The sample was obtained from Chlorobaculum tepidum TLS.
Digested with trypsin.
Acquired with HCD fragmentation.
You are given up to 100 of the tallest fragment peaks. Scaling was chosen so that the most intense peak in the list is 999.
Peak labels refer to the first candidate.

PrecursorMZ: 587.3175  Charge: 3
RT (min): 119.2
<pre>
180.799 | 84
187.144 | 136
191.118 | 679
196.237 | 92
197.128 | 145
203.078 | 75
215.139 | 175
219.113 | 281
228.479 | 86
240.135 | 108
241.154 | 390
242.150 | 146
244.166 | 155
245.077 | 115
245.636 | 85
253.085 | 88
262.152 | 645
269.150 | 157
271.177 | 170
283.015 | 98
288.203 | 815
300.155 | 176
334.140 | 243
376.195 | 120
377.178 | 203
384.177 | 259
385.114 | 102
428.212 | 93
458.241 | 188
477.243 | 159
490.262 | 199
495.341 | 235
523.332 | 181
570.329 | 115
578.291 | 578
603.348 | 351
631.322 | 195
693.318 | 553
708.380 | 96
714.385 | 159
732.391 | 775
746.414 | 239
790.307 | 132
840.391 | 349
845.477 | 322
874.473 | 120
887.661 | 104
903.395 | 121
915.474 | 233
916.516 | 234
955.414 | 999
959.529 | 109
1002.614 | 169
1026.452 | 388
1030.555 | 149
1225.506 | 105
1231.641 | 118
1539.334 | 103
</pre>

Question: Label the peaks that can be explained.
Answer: y2 262.152, y3 377.178, y4 490.262, y4²⁺ 245.636, y5 603.348, y6 732.391, y7 845.477, y8 916.516, y9 1030.555, b5 631.322, b8 915.474, b8²⁺ 458.241, y6-H2O 714.385, internal NAIE 428.212

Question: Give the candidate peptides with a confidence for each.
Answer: M[+15.9949]KIQNVNAIEILDSR
Certainty: near certain, 99%